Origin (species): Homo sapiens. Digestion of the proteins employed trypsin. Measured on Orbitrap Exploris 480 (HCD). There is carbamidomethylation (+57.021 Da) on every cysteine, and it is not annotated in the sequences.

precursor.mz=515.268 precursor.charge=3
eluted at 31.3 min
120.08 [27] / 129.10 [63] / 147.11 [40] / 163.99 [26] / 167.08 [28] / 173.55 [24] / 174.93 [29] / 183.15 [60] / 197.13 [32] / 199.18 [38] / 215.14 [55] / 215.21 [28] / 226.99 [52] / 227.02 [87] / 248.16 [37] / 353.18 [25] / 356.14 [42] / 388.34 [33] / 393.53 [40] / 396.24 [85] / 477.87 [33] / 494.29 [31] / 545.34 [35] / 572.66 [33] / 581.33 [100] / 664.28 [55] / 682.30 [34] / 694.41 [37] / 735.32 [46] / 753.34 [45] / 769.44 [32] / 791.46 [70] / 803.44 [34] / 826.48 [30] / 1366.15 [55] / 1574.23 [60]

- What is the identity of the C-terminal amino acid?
  Lysine [K].

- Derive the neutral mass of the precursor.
  That works out to 1542.782 Da: (m/z − 1.00728) × 3.

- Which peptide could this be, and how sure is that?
  SMHPAASAPLSVFTK - 0.99

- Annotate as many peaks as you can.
  581.33 y5, 396.24 y7^2+, 791.46 y7, 129.10 y1-18, 664.28 b7-18, 735.32 b8-18, 753.34 b8, 356.14 b3, 147.11 y1, 694.41 y6, 248.16 y2, 682.30 b7, 494.29 y4, 120.08 Imm-F

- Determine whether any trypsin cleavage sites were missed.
  Missed sites: 0.

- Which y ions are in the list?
  y1, y2, y4, y5, y6 and y7.